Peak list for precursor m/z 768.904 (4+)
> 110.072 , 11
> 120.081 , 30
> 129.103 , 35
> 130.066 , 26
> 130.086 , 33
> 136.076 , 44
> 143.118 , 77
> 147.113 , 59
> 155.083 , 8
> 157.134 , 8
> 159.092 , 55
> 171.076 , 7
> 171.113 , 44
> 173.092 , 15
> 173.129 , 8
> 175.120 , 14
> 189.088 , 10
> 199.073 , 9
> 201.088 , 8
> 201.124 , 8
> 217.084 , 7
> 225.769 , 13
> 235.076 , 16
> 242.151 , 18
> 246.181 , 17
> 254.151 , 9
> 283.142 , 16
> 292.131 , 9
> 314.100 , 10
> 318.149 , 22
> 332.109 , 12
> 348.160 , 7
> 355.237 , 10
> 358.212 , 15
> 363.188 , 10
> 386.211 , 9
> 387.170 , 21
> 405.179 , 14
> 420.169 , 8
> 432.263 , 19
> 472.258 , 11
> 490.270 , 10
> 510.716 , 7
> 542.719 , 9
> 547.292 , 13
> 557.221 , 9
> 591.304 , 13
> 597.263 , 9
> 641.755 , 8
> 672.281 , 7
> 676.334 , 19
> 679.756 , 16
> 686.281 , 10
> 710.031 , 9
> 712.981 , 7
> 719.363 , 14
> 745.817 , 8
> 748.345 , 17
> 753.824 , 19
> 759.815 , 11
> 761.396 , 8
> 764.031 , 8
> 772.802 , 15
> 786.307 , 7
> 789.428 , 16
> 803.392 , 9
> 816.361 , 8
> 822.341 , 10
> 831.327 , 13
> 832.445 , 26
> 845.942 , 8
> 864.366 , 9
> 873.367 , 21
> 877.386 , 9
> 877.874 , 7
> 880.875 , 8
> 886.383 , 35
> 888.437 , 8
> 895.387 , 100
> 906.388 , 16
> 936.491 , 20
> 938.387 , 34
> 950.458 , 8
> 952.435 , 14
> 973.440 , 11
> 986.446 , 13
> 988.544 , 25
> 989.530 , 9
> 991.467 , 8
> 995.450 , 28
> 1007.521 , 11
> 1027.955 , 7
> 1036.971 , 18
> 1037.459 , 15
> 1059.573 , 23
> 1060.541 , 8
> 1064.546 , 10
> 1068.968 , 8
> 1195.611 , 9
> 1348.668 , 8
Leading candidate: IAGILWAGYPGQAGGQAIADVIFGHHNPGGK
Confidence: good
Molecular formula: C141H210N40O38
Monoisotopic mass: 3071.5730 Da
Matched intensity: 26%
Backbone bonds with an ion: 9 of 30
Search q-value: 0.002
Residues the ladder does not order: I1-G3, L5-Y9, P10-I18, A19-I22, G24-H26, P28-G30
Peaks accounted for:
| m/z | ion |
|---|---|
| 110.072 | immonium H |
| 120.081 | immonium F |
| 129.103 | y1-H2O |
| 130.086 | y1-NH3 |
| 136.076 | immonium Y |
| 147.113 | y1 |
| 157.134 | a2 |
| 159.092 | immonium W |
| 242.151 | b3 |
| 283.142 | int. PGQ |
| 292.131 | int. AGY |
| 318.149 | int. GYP |
| 355.237 | b4 |
| 358.212 | y4 |
| 472.258 | y5 |
| 710.031 | y22 3+ |
| 803.392 | y8 |
| 950.458 | y9 |
| 1064.546 | y22 2+ |
| 1348.668 | y13 |

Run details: Source species: Triticum aestivum. GFP-tagged wheat proteins TaRACK1B, TaSGT1 and TaHSP90 were transiently expressed in wheat protoplasts and immunoprecipitated to identify their co-purifying interacting proteins by LC-MS/MS. Each run holds the pull-down of one bait protein. The sample: material: protoplasts; genotype: transient expression of TaSGT1-GFP; treatment: bait TaSGT1-GFP; time: 16 h after transfection; extract: immunoprecipitation eluate. Protease used: trypsin. The technique used to fragment the peptides was HCD.